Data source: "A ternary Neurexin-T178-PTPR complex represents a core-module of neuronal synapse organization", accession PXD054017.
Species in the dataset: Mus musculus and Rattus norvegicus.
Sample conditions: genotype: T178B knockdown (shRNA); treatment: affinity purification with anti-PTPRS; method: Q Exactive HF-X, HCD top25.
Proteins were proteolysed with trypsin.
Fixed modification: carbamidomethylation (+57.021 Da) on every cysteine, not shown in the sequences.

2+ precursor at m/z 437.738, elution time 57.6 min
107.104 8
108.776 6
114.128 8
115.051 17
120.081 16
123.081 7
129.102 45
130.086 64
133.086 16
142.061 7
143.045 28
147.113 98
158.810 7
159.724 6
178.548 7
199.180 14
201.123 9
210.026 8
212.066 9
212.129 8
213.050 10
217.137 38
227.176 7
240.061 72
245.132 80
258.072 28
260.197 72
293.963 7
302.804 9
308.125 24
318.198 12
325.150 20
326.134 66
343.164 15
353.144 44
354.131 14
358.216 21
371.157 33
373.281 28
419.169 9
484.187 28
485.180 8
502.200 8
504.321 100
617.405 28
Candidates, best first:
* [+27.9949]-NDIMLIK: highly likely
Modifications: formylation on the N-terminus
Elemental formula: C38H67N9O12S
Calculated monoisotopic mass: 873.4630 Da
Explained intensity: 75%
Observed mass: 873.461 Da
Fragment annotation:
ion	m/z
a1	115.051
y1-H2O	129.102
y1-NH3	130.086
b1	143.045
y1	147.113
int(LI-CO)	199.180
int(IM-CO)	217.137
int(LI)	227.176
b2-H2O	240.061
int(IM)	245.132
b2	258.072
y2	260.197
a3	343.164
b3-H2O	353.144
b3-NH3	354.131
int(IML)	358.216
b3	371.157
y3	373.281
b4-H2O	484.187
b4	502.200
y4	504.321
y5	617.405